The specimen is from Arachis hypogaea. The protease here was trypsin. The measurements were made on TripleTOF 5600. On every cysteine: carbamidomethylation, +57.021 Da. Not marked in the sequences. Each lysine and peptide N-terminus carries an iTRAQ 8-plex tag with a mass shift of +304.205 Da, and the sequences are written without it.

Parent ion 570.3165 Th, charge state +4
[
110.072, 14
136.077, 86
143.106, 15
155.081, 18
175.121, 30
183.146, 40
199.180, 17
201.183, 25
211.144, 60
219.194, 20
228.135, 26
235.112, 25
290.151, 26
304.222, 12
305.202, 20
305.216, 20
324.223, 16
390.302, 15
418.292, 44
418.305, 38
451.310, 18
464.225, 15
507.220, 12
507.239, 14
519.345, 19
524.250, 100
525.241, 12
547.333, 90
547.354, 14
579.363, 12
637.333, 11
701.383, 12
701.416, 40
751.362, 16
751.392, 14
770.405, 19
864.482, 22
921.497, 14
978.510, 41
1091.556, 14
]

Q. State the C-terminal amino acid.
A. Arginine, written R.

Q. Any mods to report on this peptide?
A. No, nothing to report.

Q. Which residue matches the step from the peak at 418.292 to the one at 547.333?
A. Delta = 129.041; match: glutamate (E) (residue mass 129.043).

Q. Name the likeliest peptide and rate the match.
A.
1. LEPGYPLIIGGINIPHDR [0.99]

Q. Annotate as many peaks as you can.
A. H immonium (110.072) | Y immonium (136.077) | internal PG (155.081) | y1 (175.121) | internal PL-CO (183.146) | internal PL (211.144) | internal IN (228.135) | y2 (290.151) | whole tag (305.216) | a1 (390.302) | b1 (418.292) | y4-NH3 (507.239) | a2 (519.345) | y4 (524.250) | b2 (547.333) | y5 (637.333) | b4 (701.416) | y6 (751.392) | b5 (864.482) | y8 (921.497) | y9 (978.510) | y10 (1091.556)

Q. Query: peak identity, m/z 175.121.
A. m/z 175.121 is due to y1, that is, the last residue (R), charge 1+.